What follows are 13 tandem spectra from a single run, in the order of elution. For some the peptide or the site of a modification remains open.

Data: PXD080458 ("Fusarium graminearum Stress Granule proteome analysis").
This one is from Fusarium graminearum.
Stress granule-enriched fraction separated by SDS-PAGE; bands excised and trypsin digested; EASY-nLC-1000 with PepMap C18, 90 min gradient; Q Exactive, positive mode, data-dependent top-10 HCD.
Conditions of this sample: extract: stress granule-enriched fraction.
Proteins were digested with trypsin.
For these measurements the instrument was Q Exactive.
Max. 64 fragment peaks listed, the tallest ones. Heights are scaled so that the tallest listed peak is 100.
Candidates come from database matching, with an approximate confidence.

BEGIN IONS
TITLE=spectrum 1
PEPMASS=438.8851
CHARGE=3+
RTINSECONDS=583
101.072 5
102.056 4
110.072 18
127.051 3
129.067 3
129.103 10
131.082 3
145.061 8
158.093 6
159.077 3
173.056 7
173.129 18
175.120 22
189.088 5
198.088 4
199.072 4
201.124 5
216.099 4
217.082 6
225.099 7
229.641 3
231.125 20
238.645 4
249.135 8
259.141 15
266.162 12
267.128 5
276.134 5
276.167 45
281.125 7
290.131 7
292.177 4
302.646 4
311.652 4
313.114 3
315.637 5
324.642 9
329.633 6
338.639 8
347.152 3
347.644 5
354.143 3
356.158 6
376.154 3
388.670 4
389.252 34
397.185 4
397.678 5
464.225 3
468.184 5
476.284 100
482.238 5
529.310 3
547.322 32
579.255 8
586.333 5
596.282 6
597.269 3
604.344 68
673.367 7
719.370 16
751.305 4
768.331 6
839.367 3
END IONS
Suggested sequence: KHSENN(deam)GASITR (confidence 0.99)
Elemental formula: C52H87N19O21; Monoisotopic mass: 1313.6324 Da; Bonds covered: 9 of 11; Stretches of unproven order: K1-H2, S3-E4
Peaks accounted for: 101.072: internal GA-CO; 102.056: imm(E); 110.072: imm(H); 129.067: internal GA; 131.082: internal AS-CO; 145.061: internal N(deam)G-CO; 158.093: y(1)-NH3; 159.077: internal AS; 173.056: internal N(deam)G; 173.129: internal SI-CO; 175.120: y(1); 189.088: internal SE-CO; 198.088: internal GAS-H2O; 199.072: internal SE-H2O; 201.124: internal SI; 216.099: internal GAS; 217.082: internal SE; 225.099: internal HS; 229.641: y(4)-H2O^2; 238.645: y(4)^2; 249.135: b(2)-NH3; 259.141: y(2)-NH3; 266.162: b(2); 276.167: y(2); 290.131: b(5)-NH3^2; 347.152: b(6)-H2O^2; 347.644: b(6)-NH3^2; 354.143: internal HSE; 356.158: b(6)^2; 376.154: b(7)-NH3^2; 389.252: y(3); 464.225: b(4)-H2O; 468.184: internal HSEN; 476.284: y(4); 482.238: b(4); 529.310: y(5)-H2O; 547.322: y(5); 579.255: b(5)-NH3; 586.333: y(6)-H2O; 596.282: b(5); 604.344: y(6); 719.370: y(7); 751.305: b(7)-NH3; 768.331: b(7); 839.367: b(8)

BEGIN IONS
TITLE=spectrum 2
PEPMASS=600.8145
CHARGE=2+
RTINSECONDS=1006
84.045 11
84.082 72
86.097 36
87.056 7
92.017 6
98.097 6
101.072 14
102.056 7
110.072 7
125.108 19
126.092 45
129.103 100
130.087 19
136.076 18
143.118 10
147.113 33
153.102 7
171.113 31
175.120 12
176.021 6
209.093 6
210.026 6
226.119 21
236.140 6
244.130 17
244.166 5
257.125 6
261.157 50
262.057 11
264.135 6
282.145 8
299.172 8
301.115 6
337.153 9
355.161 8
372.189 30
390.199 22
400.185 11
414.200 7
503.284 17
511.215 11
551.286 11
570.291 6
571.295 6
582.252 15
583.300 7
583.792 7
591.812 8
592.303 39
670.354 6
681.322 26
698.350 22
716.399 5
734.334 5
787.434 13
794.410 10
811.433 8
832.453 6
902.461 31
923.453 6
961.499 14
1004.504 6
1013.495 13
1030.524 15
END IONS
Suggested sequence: (ac)-KQDANVIENK (confidence 0.90)
Elemental formula: C50H85N15O19; Monoisotopic mass: 1199.6146 Da; Bonds covered: 8 of 9; Stretches of unproven order: N5-V6
Peaks accounted for: 84.045: imm(E-H2O); 84.082: imm(K-NH3); 86.097: imm(L/I); 87.056: imm(N); 101.072: imm(Q); 102.056: imm(E); 129.103: y(1)-H2O; 130.087: y(1)-NH3; 143.118: a(1); 147.113: y(1); 171.113: b(1); 244.130: y(2)-NH3; 261.157: y(2); 282.145: b(2)-NH3; 299.172: b(2); 301.115: internal DAN; 372.189: y(3)-H2O; 390.199: y(3); 400.185: internal DANV; 414.200: b(3); 503.284: y(4); 582.252: b(5)-NH3; 591.812: p-H2O^2; 592.303: p-NH3^2; 670.354: a(6); 681.322: b(6)-NH3; 698.350: b(6); 716.399: y(6); 787.434: y(7); 794.410: b(7)-NH3; 811.433: b(7); 902.461: y(8); 923.453: b(8)-NH3; 1013.495: y(9)-NH3; 1030.524: y(9)

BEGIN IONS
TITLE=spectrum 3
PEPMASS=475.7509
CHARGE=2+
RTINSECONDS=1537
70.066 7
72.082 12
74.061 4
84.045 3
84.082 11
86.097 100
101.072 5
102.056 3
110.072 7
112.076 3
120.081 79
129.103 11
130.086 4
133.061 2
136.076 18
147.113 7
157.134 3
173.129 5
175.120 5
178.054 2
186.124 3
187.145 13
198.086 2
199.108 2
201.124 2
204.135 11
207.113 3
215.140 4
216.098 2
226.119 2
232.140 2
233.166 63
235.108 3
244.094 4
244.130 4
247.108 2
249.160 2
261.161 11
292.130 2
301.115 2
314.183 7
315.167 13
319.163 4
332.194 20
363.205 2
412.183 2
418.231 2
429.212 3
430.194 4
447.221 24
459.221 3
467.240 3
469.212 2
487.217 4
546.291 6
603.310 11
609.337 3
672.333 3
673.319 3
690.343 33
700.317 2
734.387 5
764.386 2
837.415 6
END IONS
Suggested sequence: LFSGVN(deam)QGK (confidence 0.99)
Elemental formula: C42H67N11O14; Monoisotopic mass: 949.4869 Da; Bonds covered: 8 of 8; Stretches of unproven order: none
Peaks accounted for: 72.082: imm(V); 84.045: imm(Q-NH3); 84.082: imm(K-NH3); 86.097: imm(L/I); 101.072: imm(Q); 120.081: imm(F); 129.103: y(1)-H2O; 130.086: y(1)-NH3; 147.113: y(1); 186.124: y(2)-H2O; 204.135: y(2); 207.113: internal FS-CO; 216.098: internal N(deam)Q-CO; 226.119: internal SGV-H2O; 233.166: a(2); 235.108: internal FS; 244.094: internal N(deam)Q; 244.130: internal SGV; 261.161: b(2); 292.130: internal FSG; 301.115: internal N(deam)QG; 314.183: y(3)-H2O; 315.167: y(3)-NH3; 332.194: y(3); 429.212: y(4)-H2O; 430.194: y(4)-NH3; 447.221: y(4); 467.240: p-NH3^2; 546.291: y(5); 603.310: y(6); 672.333: y(7)-H2O; 673.319: y(7)-NH3; 690.343: y(7); 837.415: y(8)

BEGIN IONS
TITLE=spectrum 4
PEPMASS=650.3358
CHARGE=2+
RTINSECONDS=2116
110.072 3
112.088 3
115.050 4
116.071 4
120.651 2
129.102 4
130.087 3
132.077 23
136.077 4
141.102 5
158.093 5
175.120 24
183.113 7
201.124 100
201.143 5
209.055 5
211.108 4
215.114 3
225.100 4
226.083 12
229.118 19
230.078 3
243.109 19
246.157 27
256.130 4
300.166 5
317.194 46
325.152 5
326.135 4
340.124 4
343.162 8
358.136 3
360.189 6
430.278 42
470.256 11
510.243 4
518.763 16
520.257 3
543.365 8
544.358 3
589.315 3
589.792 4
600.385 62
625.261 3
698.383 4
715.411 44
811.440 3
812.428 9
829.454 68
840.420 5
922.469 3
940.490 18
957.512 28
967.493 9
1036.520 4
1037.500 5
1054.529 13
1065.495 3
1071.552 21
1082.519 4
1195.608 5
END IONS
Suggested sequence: DLNQNN(deam)GLLAAR (confidence 0.99)
Elemental formula: C53H90N18O20; Monoisotopic mass: 1298.6579 Da; Bonds covered: 10 of 11; Stretches of unproven order: D1-L2
Peaks accounted for: 112.088: imm(R-NH3); 158.093: y(1)-NH3; 175.120: y(1); 201.124: a(2); 211.108: b(2)-H2O; 215.114: internal NQ-CO; 229.118: b(2); 230.078: internal NN(deam); 243.109: internal NQ; 246.157: y(2); 300.166: y(3)-NH3; 317.194: y(3); 325.152: b(3)-H2O; 326.135: b(3)-NH3; 343.162: b(3); 358.136: internal QNN(deam); 430.278: y(4); 543.365: y(5); 600.385: y(6); 698.383: y(7)-NH3; 715.411: y(7); 812.428: y(8)-NH3; 829.454: y(8); 940.490: y(9)-NH3; 957.512: y(9); 1036.520: b(10)-H2O; 1037.500: b(10)-NH3; 1054.529: b(10); 1071.552: y(10)

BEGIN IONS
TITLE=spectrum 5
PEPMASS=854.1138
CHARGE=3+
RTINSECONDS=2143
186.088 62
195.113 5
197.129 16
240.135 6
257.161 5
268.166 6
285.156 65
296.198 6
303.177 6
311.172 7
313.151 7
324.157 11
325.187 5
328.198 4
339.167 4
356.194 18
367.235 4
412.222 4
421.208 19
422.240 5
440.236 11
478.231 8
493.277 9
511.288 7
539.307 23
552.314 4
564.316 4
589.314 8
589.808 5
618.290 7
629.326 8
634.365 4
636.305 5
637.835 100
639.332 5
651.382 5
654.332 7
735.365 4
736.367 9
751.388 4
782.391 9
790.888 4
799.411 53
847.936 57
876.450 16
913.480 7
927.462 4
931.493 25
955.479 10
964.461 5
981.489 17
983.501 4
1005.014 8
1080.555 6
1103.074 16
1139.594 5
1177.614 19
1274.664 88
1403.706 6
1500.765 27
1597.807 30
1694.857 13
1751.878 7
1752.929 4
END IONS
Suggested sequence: ANVAPVVGTGPPPEPPVQAQDVHQR (confidence 0.99)
Elemental formula: C112H178N34O35; Monoisotopic mass: 2559.3194 Da; Bonds covered: 19 of 24; Stretches of unproven order: A1-N2, P5-V6, G8-T9, Q18-A19, Q24-R25
Peaks accounted for: 186.088: b(2); 195.113: internal PP; 197.129: internal PV; 257.161: a(3); 268.166: internal VAP; 285.156: b(3); 296.198: internal PVV; 303.177: y(2); 313.151: internal GTGP; 324.157: internal PPE; 325.187: internal PVQ; 328.198: a(4); 339.167: b(4)-NH3; 356.194: b(4); 367.235: internal VAPV; 421.208: internal PPPE; 422.240: internal PPVQ; 440.236: y(3); 493.277: internal PPVQA; 511.288: internal PVVGTG; 539.307: y(4); 552.314: b(6); 589.314: y(10)^2; 629.326: y(11)-NH3^2; 634.365: b(7)-NH3; 637.835: y(11)^2; 651.382: b(7); 654.332: y(5); 782.391: y(6); 790.888: y(14)-NH3^2; 799.411: y(14)^2; 847.936: y(15)^2; 876.450: y(16)^2; 955.479: y(18)^2; 964.461: y(8)-NH3; 981.489: y(8); 1005.014: y(19)^2; 1080.555: y(9); 1103.074: y(21)^2; 1177.614: y(10); 1274.664: y(11); 1403.706: y(12); 1500.765: y(13); 1597.807: y(14); 1694.857: y(15); 1751.878: y(16)

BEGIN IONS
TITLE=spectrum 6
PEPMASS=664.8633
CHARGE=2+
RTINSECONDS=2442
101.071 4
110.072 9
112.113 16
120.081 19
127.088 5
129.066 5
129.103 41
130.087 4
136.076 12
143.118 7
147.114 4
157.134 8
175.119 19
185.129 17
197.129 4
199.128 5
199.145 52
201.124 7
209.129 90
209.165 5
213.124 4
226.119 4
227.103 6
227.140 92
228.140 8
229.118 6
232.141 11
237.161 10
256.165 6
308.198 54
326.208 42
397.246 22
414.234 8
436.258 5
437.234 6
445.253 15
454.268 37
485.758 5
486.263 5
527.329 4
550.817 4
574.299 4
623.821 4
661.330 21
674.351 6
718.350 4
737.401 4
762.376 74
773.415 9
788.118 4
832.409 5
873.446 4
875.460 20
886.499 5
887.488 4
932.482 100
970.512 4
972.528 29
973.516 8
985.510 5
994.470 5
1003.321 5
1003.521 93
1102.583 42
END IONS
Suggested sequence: (+26)-ISVAGITSENVGR (confidence 0.90)
Monoisotopic mass: 1327.7096 Da; Bonds covered: 10 of 12; Stretches of unproven order: I1-S2, N10-V11
Peaks accounted for: 101.071: internal AG-CO; 112.113: a(1); 129.066: internal AG; 175.119: y(1); 199.145: a(2); 209.129: b(2)-H2O; 227.140: b(2); 232.141: y(2); 308.198: b(3)-H2O; 326.208: b(3); 397.246: b(4); 436.258: b(5)-H2O; 445.253: y(4); 454.268: b(5); 574.299: y(5); 661.330: y(6); 762.376: y(7); 875.460: y(8); 932.482: y(9); 985.510: y(10)-H2O; 1003.521: y(10); 1102.583: y(11)

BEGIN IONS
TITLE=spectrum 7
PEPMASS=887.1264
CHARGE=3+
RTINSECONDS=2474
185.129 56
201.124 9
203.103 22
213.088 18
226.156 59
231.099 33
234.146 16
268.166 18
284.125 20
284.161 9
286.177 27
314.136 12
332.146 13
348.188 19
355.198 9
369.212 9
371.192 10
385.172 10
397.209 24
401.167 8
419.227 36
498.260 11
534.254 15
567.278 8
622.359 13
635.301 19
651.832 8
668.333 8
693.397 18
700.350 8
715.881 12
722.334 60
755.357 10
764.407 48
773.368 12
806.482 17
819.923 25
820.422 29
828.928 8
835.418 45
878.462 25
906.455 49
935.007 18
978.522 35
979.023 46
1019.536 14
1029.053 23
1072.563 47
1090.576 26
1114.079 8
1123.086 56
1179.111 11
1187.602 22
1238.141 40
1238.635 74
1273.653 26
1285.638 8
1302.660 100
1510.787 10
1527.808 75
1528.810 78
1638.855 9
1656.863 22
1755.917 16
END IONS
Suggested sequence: IATETSTSIVEPKPDALALSTDANSK (confidence 0.99)
Elemental formula: C113H191N29O44; Monoisotopic mass: 2658.3600 Da; Bonds covered: 23 of 25; Stretches of unproven order: P14-D15, S25-K26
Peaks accounted for: 185.129: b(2); 201.124: internal SI; 203.103: internal TE-CO; 213.088: internal PD; 226.156: internal PK; 231.099: internal TE; 234.146: y(2); 268.166: b(3)-H2O; 284.125: internal PDA; 286.177: b(3); 314.136: internal TET-H2O; 332.146: internal TET; 348.188: y(3); 355.198: internal EPK; 371.192: internal DALA; 397.209: b(4)-H2O; 419.227: y(4); 498.260: b(5)-H2O; 534.254: y(5); 622.359: internal PKPDAL; 635.301: y(6); 651.832: y(13)^2; 715.881: y(14)^2; 722.334: y(7); 764.407: y(15)^2; 773.368: b(8)-H2O; 819.923: y(16)-H2O^2; 820.422: y(16)-NH3^2; 828.928: y(16)^2; 835.418: y(8); 878.462: y(17)^2; 906.455: y(9); 935.007: y(18)^2; 978.522: y(19)^2; 979.023: y(19)^2 iso1; 1019.536: y(10); 1029.053: y(20)^2; 1072.563: y(21)^2; 1090.576: y(11); 1114.079: y(22)-H2O^2; 1123.086: y(22)^2; 1187.602: y(23)^2; 1238.141: y(24)^2; 1238.635: y(24)^2 iso1; 1273.653: y(25)^2; 1285.638: y(13)-NH3; 1302.660: y(13); 1510.787: y(15)-NH3; 1527.808: y(15); 1528.810: y(15) iso1; 1656.863: y(16); 1755.917: y(17)

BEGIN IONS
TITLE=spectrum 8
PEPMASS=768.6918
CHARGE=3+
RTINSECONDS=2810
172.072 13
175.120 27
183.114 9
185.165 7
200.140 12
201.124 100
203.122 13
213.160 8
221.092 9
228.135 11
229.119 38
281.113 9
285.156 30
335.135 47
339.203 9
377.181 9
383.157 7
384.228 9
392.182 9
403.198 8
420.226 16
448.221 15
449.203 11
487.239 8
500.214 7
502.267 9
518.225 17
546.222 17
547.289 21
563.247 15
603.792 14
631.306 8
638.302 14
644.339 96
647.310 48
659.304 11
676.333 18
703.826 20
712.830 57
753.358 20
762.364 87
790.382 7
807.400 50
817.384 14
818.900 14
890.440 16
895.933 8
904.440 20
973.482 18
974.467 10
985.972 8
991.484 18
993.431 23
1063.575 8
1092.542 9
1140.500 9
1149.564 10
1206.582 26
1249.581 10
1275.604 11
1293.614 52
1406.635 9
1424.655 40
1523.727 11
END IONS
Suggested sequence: not identified

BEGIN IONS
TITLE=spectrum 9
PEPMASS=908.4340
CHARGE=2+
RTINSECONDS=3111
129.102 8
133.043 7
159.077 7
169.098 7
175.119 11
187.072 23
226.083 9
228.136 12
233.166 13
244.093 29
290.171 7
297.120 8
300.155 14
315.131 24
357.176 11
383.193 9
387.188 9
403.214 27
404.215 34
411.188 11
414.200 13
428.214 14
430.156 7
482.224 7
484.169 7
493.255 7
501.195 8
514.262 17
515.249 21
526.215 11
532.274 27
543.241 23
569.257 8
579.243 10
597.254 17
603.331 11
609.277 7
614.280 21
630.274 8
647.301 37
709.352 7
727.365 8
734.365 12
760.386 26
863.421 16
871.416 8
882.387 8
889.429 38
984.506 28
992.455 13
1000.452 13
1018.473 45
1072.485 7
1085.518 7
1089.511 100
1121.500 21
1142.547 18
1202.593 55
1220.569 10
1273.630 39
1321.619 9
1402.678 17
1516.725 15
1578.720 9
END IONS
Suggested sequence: DALNEALAEELDQNE(me)K (confidence 0.90)
Elemental formula: C75H122N20O32; Monoisotopic mass: 1814.8534 Da; Bonds covered: 13 of 15; Stretches of unproven order: D1-A2, E15-K16
Peaks accounted for: 129.102: y(1)-H2O; 159.077: a(2); 187.072: b(2); 226.083: internal NE-H2O; 228.136: internal LN; 244.093: internal NE; 290.171: y(2); 297.120: internal NEA-H2O; 300.155: b(3); 315.131: internal NEA; 357.176: internal LNE; 387.188: y(3)-NH3; 404.215: y(3); 414.200: b(4); 428.214: internal ALNE; 501.195: internal DQNE(me); 514.262: y(4)-H2O; 515.249: y(4)-NH3; 526.215: b(5)-NH3; 532.274: y(4); 543.241: b(5); 597.254: b(6)-NH3; 614.280: b(6); 630.274: y(5)-NH3; 647.301: y(5); 709.352: b(7)-H2O; 727.365: b(7); 760.386: y(6); 871.416: y(7)-H2O; 889.429: y(7); 1018.473: y(8); 1072.485: y(9)-NH3; 1089.511: y(9); 1202.593: y(10); 1273.630: y(11); 1402.678: y(12); 1516.725: y(13)

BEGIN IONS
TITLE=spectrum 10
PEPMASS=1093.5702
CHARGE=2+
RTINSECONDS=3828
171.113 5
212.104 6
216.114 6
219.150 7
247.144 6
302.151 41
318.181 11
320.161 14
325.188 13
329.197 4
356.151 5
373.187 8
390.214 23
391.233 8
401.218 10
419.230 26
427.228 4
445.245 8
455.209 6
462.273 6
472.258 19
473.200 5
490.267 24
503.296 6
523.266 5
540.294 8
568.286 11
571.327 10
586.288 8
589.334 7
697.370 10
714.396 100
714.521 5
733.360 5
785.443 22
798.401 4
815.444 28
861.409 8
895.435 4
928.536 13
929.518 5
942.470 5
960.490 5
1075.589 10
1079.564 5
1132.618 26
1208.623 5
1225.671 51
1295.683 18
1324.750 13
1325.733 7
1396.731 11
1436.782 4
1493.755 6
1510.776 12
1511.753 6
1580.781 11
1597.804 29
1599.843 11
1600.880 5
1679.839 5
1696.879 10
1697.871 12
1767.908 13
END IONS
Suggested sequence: AGGTADLFQVPETLPEEVLAK at M+1 (confidence 0.80)
Peaks accounted for: 473.200: b(6); 586.288: b(7); 733.360: b(8); 785.443: y(7); 861.409: b(9); 942.470: b(10)-H2O; 960.490: b(10); 1208.623: y(11)-NH3; 1225.671: y(11); 1324.750: y(12); 1599.843: y(14)

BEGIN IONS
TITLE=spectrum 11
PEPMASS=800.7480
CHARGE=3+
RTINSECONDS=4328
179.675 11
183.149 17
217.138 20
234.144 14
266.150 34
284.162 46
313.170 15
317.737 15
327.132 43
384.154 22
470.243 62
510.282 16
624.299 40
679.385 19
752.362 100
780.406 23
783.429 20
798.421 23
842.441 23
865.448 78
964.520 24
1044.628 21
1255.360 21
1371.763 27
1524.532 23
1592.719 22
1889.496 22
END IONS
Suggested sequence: (ac)-LQWIQSLAAGPNDVLGAGFDASK (confidence 0.35)
Peaks accounted for: 234.144: y(2); 266.150: b(2)-H2O; 284.162: b(2); 327.132: internal PND; 384.154: internal GPND; 470.243: b(3); 624.299: y(6); 752.362: y(8); 780.406: b(6)-H2O; 798.421: b(6); 865.448: y(9); 964.520: y(10)

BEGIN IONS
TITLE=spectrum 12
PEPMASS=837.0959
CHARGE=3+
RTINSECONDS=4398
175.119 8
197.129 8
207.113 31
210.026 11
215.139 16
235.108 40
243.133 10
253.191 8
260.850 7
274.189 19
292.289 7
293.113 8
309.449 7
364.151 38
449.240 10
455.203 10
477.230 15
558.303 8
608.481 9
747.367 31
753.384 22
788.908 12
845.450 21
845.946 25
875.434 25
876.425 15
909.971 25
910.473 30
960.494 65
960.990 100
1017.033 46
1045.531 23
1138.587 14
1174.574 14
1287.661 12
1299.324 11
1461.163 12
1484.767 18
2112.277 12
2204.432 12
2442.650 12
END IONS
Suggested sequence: not identified

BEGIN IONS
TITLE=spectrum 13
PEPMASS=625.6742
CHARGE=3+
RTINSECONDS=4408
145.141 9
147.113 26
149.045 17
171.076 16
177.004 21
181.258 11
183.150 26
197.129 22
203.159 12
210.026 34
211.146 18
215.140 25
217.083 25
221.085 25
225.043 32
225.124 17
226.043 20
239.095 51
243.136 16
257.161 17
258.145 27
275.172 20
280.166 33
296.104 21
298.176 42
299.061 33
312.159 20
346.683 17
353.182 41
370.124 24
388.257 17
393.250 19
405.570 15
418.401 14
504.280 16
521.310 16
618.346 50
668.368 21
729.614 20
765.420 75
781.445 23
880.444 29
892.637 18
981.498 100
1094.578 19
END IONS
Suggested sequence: ELQPLSLITDFSE(me)LQK (confidence 0.90)
Elemental formula: C85H139N19O28; Monoisotopic mass: 1874.0037 Da; Bonds covered: 10 of 15; Stretches of unproven order: E1-L2, Q3-S6, S12-E13
Peaks accounted for: 147.113: y(1); 183.150: internal PL-CO; 211.146: internal PL; 215.140: a(2); 217.083: internal TD; 225.124: b(2)-H2O; 243.136: b(2); 257.161: y(2)-H2O; 258.145: y(2)-NH3; 275.172: y(2); 280.166: internal PLS-H2O; 298.176: internal PLS; 353.182: b(3)-H2O; 388.257: y(3); 618.346: y(5); 668.368: b(6); 765.420: y(6); 781.445: b(7); 880.444: y(7); 981.498: y(8); 1094.578: y(9)